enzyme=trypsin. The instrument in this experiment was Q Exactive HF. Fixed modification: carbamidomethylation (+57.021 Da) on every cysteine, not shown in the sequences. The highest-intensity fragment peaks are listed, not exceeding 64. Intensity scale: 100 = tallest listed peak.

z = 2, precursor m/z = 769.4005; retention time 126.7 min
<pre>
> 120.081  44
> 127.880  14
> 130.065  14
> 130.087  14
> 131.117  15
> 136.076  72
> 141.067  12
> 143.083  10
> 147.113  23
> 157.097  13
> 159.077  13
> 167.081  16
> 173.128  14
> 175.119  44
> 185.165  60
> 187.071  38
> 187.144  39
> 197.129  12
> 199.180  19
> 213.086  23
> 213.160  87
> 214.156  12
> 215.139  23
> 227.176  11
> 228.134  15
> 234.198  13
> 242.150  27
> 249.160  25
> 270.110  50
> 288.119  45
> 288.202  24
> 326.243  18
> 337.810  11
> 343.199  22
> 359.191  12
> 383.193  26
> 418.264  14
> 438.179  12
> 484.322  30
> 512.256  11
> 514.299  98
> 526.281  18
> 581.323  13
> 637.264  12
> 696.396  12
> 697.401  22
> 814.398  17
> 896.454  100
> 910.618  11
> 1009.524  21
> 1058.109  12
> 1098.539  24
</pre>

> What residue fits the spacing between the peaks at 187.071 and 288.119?
Measured gap 101.048 versus residue mass 101.048: a match to threonine (T).

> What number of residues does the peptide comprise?
14 amino acid residues.

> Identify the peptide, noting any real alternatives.
* GETLQIPSMYSALK	very high, 99%

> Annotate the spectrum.
y1 +K (147.113); y4 +SAL (418.264); y5 +Y (581.323); y8 +PSM (896.454); b2 +GE (187.071); b3 +T (288.119); y1-NH3 (130.087); b3-H2O (270.110); b4-H2O (383.193); a2 (159.077); internal-TLQ (343.199); internal-PSMYSA (637.264); immonium Y (136.076)

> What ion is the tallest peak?
The m/z 896.454 peak is y8, meaning the last 8 residues (PSMYSALK), charge 1+.